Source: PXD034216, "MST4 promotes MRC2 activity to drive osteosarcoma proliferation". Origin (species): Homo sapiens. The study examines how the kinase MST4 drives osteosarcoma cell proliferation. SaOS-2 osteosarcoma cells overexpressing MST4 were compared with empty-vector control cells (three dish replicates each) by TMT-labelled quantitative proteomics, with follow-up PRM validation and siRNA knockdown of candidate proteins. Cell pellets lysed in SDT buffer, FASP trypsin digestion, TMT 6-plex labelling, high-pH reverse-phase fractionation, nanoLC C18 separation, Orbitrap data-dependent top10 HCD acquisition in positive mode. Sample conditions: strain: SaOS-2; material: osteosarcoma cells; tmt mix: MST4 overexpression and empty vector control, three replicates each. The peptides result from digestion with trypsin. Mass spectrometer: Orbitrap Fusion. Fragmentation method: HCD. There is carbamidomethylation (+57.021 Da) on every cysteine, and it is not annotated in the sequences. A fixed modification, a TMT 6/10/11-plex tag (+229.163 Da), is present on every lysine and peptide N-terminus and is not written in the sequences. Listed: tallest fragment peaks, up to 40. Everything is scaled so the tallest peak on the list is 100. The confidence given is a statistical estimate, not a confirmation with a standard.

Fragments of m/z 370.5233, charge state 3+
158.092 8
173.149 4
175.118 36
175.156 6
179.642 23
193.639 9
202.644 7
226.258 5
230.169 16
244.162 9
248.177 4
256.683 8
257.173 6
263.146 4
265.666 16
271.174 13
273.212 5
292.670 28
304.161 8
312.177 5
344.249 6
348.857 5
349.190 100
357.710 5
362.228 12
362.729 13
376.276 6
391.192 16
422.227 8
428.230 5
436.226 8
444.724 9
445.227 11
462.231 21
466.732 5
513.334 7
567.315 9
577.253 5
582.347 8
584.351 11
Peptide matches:
1. RM[+15.9949]DASER [99%]
Theoretical neutral mass: 1108.5498 Da; Error: -1.6 ppm; Explained intensity: 44%; Backbone bonds with an ion: 6 of 6; Precursor neutral mass: 1108.548 Da; Residues whose order the peaks leave open: none
Interpreted peaks:
175.118 → y1 +R
304.161 → y2 +E
391.192 → y3 +S
462.231 → y4 +A
577.253 → y5 +D
193.639 → b1++ +R
158.092 → y1-NH3
349.190 → precursor-CH4SO+++
230.169 → tag ion